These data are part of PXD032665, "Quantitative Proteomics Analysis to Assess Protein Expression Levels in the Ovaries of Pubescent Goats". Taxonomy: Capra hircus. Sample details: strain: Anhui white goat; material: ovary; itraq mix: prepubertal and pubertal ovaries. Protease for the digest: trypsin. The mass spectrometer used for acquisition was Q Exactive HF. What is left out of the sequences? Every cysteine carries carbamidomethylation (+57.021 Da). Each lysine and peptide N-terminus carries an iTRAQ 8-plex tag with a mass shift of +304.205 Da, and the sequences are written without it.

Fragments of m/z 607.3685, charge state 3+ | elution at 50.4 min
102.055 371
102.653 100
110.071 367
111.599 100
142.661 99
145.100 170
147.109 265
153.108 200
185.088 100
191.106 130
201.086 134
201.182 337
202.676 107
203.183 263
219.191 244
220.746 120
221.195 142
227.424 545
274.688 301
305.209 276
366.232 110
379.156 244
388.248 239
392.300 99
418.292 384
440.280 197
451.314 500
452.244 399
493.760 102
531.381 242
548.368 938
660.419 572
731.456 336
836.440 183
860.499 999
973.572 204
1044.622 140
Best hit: ILEAELAVEPK
Posterior probability: 99%
PTMs: only the fixed ones; Calculated mass: 1819.0916 Da; Error: -4.4 ppm; Bond coverage: 9 of 10
Assignments:
860.499	b5
548.368	y2
660.419	b3
451.314	y1
418.292	b1
102.055	E immonium
731.456	b4
274.688	y2^2
305.209	intact tag
531.381	b2
973.572	b6
1044.622	b7
201.086	int. EA